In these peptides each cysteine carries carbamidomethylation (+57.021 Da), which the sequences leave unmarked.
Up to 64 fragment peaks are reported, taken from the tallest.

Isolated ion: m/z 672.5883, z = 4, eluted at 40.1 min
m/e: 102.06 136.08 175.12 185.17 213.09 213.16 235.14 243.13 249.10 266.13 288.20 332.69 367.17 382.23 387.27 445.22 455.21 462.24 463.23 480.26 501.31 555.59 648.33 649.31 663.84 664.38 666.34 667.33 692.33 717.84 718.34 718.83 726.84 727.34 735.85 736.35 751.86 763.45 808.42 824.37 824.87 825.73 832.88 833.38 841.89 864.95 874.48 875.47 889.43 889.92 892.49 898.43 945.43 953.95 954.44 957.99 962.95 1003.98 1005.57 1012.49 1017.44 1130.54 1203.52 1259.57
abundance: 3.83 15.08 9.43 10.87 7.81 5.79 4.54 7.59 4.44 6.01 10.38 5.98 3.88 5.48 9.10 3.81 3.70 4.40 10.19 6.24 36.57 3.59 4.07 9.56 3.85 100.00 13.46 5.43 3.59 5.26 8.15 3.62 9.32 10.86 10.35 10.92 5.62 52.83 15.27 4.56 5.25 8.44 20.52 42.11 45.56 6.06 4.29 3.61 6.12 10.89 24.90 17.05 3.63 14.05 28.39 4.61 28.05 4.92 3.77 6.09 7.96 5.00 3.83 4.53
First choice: QHTIWPSPHQGNSPDLEVYNVIR
P(correct): 99%
PTMs: none | Mass error: -0.4 ppm | Measured neutral mass: 2686.324 Da
Matched peaks: imm. E (102.06), imm. Y (136.08), y1 (175.12), int(VI-CO) (185.17), int(PD) (213.09), int(VI) (213.16), int(LE) (243.13), b2-NH3 (249.10), b2 (266.13), y2 (288.20), y5 2+ (332.69), b3 (367.17), y6 2+ (382.23), y3 (387.27), int(PDLE) (455.21), b4-H2O (462.24), b4-NH3 (463.23), b4 (480.26), y4 (501.31), b5-H2O (648.33), b5-NH3 (649.31), y5 (664.38), b5 (666.34), b12 2+ (692.33), b13-H2O 2+ (726.84), b13-NH3 2+ (727.34), b13 2+ (735.85), b13 2+ isotope (736.35), y6 (763.45), b15-H2O 2+ (832.88), b15 2+ (841.89), y7-H2O (874.48), y7-NH3 (875.47), b16-H2O 2+ (889.43), b16-NH3 2+ (889.92), y7 (892.49), b16 2+ (898.43), b17-H2O 2+ (953.95), b17-NH3 2+ (954.44), b17 2+ (962.95), y8 (1005.57), b18 2+ (1012.49)

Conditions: The sample: run type: standard. Peptide fragmentation: HCD. Sample: chemically synthesised peptides.